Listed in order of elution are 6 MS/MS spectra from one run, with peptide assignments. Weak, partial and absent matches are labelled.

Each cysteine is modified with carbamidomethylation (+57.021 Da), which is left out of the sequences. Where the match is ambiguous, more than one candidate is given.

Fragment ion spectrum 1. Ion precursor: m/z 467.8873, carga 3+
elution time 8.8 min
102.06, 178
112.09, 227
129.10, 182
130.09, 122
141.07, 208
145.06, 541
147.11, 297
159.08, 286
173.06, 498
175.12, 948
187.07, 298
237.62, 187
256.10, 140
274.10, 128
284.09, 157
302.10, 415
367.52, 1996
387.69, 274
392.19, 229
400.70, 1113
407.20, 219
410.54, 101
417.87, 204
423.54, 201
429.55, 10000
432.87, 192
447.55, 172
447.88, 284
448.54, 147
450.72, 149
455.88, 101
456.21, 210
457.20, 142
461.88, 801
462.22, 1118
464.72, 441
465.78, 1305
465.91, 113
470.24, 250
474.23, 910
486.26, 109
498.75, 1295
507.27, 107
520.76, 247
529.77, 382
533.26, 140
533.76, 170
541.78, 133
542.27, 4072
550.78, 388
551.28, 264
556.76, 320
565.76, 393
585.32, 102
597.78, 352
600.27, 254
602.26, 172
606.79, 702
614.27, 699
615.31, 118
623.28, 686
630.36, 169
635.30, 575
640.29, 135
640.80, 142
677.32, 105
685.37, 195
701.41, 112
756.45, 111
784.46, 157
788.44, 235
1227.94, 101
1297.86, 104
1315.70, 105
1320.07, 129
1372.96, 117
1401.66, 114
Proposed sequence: DGESGRP[+15.9949]GRP[+15.9949]GER
Confidence in the match: 70%
Assigned peaks: 102.06 is imm(E), 112.09 is imm(R-NH3), 145.06 is a2, 159.08 is int GE-CO, 173.06 is b2, 175.12 is y1, 187.07 is int GE, 237.62 is y4++, 274.10 is a3, 284.09 is b3-H2O, 302.10 is b3, 367.52 is y10+++, 392.19 is y7-NH3++, 400.70 is y7++, 410.54 is y11+++, 429.55 is y12+++, 457.20 is y4-NH3, 461.88 is p-H2O+++, 462.22 is p-NH3+++, 464.72 is b9++, 470.24 is y8-NH3++, 474.23 is y4, 498.75 is y9-NH3++, 507.27 is y9++, 541.78 is y10-H2O++, 542.27 is y10-NH3++, 550.78 is y10++, 602.26 is b6, 606.79 is y11-NH3++, 614.27 is b12++, 615.31 is y11++, 635.30 is y12-NH3++, 1401.66 is p

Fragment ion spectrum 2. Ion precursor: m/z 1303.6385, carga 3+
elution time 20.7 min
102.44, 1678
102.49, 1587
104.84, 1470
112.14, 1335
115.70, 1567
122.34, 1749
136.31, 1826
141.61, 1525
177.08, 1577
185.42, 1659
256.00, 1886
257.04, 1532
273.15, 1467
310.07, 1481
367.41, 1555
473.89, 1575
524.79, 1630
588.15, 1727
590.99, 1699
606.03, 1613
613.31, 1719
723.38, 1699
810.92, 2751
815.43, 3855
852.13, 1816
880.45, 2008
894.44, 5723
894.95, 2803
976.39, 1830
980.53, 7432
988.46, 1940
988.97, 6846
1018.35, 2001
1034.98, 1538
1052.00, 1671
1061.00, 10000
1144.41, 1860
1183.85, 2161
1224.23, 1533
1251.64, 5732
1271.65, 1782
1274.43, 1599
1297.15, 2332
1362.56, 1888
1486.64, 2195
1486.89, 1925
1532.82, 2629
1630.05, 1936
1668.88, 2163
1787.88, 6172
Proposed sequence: ALSMTHGSAKSPISNGTFGFEGHMRNDGHVYHTVHK at M+1
Confidence in the match: 20%
Lower-ranked matches: ALSMTHGSAKSPISN[+0.9840]GTFGFEGHMRNDGHVYHTVHK - 10%
The 1 Da shift has two readings: isotope or deamidation.
Assigned peaks (top candidate): 894.44 is b18++, 1052.00 is b21-H2O++, 1061.00 is b21++, 1787.88 is b18

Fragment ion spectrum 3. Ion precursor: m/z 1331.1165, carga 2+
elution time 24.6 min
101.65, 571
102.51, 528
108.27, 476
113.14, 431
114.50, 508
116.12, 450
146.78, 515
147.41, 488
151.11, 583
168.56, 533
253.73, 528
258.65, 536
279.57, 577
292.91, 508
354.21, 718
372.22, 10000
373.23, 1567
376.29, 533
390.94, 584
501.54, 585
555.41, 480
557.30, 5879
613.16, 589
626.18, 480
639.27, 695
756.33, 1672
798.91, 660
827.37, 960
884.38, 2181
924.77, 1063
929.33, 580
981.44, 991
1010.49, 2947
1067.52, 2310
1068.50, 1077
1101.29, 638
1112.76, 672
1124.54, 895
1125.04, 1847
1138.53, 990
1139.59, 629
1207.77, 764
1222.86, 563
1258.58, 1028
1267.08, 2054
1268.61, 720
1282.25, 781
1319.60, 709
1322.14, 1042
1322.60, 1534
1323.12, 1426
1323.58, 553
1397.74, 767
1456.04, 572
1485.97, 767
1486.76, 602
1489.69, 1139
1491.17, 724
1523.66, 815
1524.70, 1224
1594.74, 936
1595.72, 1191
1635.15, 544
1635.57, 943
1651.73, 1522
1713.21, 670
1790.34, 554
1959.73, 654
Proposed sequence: GAP[+15.9949]GDRGEAGPP[+15.9949]GPAGFAGPP[+15.9949]GADGQPGAK
Confidence in the match: 35%
Assigned peaks: 354.21 is y4-H2O, 372.22 is y4, 557.30 is y6, 756.33 is b8, 827.37 is b9, 884.38 is b10, 981.44 is b11, 1010.49 is y11, 1067.52 is y12, 1124.54 is y25++, 1125.04 is y25++ M+1, 1138.53 is y13, 1258.58 is y28-NH3++, 1267.08 is y28++, 1268.61 is y14-NH3, 1319.60 is b15, 1322.60 is p-NH3++, 1523.66 is b17, 1594.74 is b18, 1651.73 is b19

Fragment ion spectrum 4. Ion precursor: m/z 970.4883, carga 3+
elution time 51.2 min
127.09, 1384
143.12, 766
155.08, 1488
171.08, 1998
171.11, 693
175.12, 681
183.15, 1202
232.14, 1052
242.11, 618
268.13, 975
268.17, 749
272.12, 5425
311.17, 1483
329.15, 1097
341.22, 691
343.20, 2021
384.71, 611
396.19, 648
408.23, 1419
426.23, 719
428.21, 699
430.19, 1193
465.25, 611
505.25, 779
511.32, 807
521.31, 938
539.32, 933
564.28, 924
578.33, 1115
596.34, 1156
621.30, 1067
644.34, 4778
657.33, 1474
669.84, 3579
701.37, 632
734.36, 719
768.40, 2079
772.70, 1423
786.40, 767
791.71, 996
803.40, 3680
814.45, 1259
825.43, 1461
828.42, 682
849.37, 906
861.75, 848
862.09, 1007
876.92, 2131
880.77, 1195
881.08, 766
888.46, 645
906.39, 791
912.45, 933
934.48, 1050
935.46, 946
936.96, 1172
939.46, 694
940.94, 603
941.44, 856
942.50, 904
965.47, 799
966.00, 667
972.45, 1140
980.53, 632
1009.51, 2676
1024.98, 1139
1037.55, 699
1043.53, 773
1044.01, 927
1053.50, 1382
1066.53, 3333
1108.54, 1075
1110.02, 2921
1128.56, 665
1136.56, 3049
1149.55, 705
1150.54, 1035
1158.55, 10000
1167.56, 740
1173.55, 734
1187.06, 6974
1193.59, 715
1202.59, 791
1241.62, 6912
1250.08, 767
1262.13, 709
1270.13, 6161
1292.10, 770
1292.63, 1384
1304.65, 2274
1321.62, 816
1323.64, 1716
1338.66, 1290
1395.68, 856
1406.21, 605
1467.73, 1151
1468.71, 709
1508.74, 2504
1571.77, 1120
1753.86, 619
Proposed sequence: VGDVGPLGERGPP[+15.9949]GPP[+15.9949]GPP[+15.9949]GEQGLP[+15.9949]GIEGR
Confidence in the match: 70%
Assigned peaks: 175.12 is y1, 232.14 is y2, 268.13 is int GPP[+15.9949], 268.17 is int GPL, 272.12 is b3, 329.15 is int GDVG, 428.21 is b5, 621.30 is y12++, 644.34 is y6, 669.84 is y13++, 701.37 is b15++, 786.40 is b17++, 803.40 is y16++, 814.45 is y8, 936.96 is y19++, 942.50 is y9, 965.47 is y20++, 980.53 is b10, 1037.55 is b11, 1043.53 is y21++, 1128.56 is y11, 1136.56 is y23++, 1241.62 is y12, 1270.13 is y26++, 1304.65 is b14, 1321.62 is y13-NH3, 1338.66 is y13, 1395.68 is y14, 1508.74 is y15, 1571.77 is b17

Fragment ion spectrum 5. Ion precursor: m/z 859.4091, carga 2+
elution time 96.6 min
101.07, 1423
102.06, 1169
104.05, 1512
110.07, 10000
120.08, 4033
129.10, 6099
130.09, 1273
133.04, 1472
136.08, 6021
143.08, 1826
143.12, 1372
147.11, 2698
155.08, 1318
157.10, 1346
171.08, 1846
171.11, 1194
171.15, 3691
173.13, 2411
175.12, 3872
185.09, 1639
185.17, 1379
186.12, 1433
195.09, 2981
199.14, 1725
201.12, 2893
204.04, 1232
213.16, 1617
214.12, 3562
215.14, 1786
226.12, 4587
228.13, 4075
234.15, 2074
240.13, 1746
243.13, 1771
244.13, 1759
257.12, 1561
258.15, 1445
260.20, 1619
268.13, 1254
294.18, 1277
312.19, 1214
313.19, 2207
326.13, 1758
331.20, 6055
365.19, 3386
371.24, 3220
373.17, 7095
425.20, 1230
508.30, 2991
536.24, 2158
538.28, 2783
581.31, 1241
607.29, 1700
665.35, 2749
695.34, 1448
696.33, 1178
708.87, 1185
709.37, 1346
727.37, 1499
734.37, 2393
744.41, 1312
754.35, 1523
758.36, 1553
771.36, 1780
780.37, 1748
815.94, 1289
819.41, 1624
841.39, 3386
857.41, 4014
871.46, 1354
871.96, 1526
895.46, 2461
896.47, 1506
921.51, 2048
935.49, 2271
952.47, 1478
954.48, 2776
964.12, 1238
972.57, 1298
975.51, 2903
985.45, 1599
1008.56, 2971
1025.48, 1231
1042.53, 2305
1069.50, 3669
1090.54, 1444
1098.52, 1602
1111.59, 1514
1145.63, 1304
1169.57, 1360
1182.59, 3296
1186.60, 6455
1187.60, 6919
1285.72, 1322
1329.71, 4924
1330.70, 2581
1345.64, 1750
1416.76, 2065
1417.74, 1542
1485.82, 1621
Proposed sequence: [+43.0058]-SLEYLDLSFNQMSK
Confidence in the match: 90%
Matched intensity: 27%
Assigned peaks: 101.07 is imm(Q), 102.06 is imm(E), 104.05 is imm(M), 120.08 is imm(F), 129.10 is y1-H2O, 130.09 is y1-NH3, 136.08 is imm(Y), 147.11 is y1, 226.12 is b2-H2O, 234.15 is y2, 244.13 is b2, 365.19 is y3, 373.17 is b3, 536.24 is b4, 607.29 is y5, 754.35 is y6, 841.39 is y7, 954.48 is y8, 1069.50 is y9, 1182.59 is y10, 1345.64 is y11

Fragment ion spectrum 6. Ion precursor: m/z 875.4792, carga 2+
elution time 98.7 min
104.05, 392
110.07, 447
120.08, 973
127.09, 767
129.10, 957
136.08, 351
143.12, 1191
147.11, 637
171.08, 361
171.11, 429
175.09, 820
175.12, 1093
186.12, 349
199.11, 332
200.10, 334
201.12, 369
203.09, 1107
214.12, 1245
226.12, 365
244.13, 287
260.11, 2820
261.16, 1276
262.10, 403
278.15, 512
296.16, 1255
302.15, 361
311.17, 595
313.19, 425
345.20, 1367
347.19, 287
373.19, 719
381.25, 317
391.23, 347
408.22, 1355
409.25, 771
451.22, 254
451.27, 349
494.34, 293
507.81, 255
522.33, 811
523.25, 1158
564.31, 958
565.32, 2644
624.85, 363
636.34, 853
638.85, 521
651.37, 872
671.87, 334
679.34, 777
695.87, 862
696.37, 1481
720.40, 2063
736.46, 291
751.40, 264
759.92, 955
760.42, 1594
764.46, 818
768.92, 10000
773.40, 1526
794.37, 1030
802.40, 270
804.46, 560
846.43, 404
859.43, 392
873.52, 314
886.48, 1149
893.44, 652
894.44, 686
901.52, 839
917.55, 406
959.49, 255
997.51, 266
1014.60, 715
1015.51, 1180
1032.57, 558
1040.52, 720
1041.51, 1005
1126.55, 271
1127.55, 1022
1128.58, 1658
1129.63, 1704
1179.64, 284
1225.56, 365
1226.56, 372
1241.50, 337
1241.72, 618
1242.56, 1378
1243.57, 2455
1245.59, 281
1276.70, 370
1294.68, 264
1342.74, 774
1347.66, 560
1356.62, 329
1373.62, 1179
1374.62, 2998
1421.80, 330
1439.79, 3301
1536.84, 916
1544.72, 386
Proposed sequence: [+43.0058]-GLPPTLLELHLDFNK
Confidence in the match: 85%
Matched intensity: 42%
Assigned peaks: 110.07 is imm(H), 120.08 is imm(F), 129.10 is y1-H2O, 147.11 is y1, 186.12 is a2, 214.12 is b2, 244.13 is y2-NH3, 261.16 is y2, 278.15 is int PPT-H2O, 296.16 is int PPT, 311.17 is b3, 408.22 is b4, 409.25 is int LPPT, 522.33 is int PPTLL, 523.25 is y4, 636.34 is y5, 651.37 is int PPTLLE, 671.87 is b12++, 720.40 is y12++, 759.92 is y13-H2O++, 760.42 is y13-NH3++, 768.92 is y13++, 773.40 is y6, 886.48 is y7, 997.51 is y8-H2O, 1342.74 is b12, 1439.79 is y12, 1536.84 is y13

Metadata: This one is from Mus musculus. Recorded for this sample: material: extracellular matrix deposited by neonatal dermal fibroblasts; genotype: wild type; extract: decellularized matrix, urea solubilized, deglycosylated, Lys-C/trypsin digest. Digested with trypsin. Spectrometer: LTQ Orbitrap Velos.